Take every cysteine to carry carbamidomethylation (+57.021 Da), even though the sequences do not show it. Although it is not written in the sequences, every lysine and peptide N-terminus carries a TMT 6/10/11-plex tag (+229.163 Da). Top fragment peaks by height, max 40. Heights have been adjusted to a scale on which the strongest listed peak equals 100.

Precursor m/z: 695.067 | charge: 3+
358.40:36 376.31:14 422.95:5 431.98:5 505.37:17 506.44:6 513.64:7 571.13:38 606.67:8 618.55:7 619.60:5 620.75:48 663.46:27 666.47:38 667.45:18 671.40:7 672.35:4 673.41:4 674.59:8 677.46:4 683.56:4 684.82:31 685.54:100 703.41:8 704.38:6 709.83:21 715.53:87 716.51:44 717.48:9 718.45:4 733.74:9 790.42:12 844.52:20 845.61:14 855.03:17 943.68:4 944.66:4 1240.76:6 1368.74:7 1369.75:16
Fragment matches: 715.53 = y4; 620.75 = b9^2+; 716.51 = y4 13C; 571.13 = b8^2+; 666.47 = b4; 358.40 = y4^2+ or y1-H2O; 684.82 = b10^2+; 709.83 = y10^2+; 844.52 = y5; 667.45 = b4 13C; 505.37 = y2; 376.31 = y1; 790.42 = b12^2+; 733.74 = b11^2+; 618.55 = y3; 1368.74 = b10; 513.64 = b7^2+; 506.44 = y2 13C; 431.98 = b6^2+; 943.68 = y6
Suggested sequence: SHLVPVYDVEPLEK - 99%
Modified residues: only the fixed ones
Intensity explained: 64%
Bond coverage: 9 of 13
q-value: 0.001
Neutral mass: 2082.179 Da
Cleavage: one end was not made by the enzyme
Stretches of unproven order: S1-V4, P5-V6

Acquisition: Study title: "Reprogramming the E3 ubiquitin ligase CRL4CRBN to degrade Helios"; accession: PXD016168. Sample source (organism): Homo sapiens. Sample conditions: run type: fraction series; strain: Jurkat; material: cells; health: T-cell acute lymphoblastic leukemia cell line; time: 4 hours; tmt channels: vehicle (DMSO) x3, ALV1 1 µM, ALV2 1 µM; fraction: 10. Proteins were subjected to digestion with trypsin. Tandem mass spectra were obtained on Orbitrap Fusion Lumos by means of CID fragmentation. Expect fragment mass errors of up to 0.5 m/z.